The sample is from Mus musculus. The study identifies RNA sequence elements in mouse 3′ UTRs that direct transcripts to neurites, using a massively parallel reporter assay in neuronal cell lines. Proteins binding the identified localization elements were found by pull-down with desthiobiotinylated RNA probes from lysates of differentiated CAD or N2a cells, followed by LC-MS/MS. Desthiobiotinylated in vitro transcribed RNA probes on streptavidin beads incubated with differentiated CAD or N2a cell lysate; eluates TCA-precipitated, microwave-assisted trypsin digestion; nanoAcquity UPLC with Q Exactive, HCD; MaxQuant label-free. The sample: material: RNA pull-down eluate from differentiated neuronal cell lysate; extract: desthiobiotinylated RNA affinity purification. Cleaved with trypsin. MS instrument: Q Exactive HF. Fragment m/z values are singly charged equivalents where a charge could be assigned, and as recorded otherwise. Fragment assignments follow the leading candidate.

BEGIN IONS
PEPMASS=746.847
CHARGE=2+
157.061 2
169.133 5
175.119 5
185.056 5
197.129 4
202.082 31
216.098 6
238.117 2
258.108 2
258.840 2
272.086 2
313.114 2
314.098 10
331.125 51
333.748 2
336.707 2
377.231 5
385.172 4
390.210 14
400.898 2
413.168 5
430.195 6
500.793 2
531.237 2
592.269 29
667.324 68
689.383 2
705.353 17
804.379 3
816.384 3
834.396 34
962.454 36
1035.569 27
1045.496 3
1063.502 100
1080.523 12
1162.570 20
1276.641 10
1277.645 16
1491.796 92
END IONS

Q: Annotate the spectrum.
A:
175.12 → y1 +R
390.21 → y3 +NT
592.27 → y5 +SD
705.35 → y6 +I
834.40 → y7 +E
962.45 → y8 +Q
1063.50 → y9 +T
1162.57 → y10 +V
202.08 → b2 +SN
331.13 → b3 +E
430.20 → b4 +V
531.24 → b5 +T
816.38 → y7-H2O
1045.50 → y9-H2O
185.06 → b2-NH3
313.11 → b3-H2O
314.10 → b3-NH3
413.17 → b4-NH3
216.10 → int(NT)
258.11 → int(QE)

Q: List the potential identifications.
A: SNEVTQEISDNTR
Assignment confidence: 99%
Competing matches: none close

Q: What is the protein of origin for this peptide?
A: Mitogen-activated protein kinase kinase kinase kinase 3 (Map4k3, Q99JP0), residues 845 to 857.

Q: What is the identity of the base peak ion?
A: It is y9 at m/z 1063.502: the last 9 residues (TQEISDNTR), charge 1+.

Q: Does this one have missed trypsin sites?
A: There are none.